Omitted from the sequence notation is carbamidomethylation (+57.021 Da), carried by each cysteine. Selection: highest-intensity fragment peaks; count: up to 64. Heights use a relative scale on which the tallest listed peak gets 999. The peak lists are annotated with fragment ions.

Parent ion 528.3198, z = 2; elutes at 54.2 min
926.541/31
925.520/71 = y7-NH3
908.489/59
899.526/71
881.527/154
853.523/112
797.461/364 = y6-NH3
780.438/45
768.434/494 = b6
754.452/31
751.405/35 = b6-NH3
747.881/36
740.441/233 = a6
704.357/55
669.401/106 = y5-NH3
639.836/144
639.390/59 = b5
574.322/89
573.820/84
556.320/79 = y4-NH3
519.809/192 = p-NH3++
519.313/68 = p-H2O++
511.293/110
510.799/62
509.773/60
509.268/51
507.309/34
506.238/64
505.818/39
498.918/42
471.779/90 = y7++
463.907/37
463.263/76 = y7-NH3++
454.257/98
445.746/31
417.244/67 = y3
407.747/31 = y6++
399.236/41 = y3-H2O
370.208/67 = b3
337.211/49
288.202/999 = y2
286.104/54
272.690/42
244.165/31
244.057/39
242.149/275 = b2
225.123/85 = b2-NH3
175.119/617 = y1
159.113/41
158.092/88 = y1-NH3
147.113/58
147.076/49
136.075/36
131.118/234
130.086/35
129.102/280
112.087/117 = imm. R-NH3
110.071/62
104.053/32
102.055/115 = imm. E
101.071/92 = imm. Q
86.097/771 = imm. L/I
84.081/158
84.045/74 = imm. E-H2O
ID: LQQLRELR (prob. 0.98)
Theoretical neutral mass: 1054.6247 Da | Precursor error: +0.3 ppm | Explained intensity: 66% | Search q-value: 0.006 | Precursor neutral mass: 1054.625 Da

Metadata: The study covers Homo sapiens and Mus musculus. Digestion: trypsin. For these measurements the instrument was Q Exactive.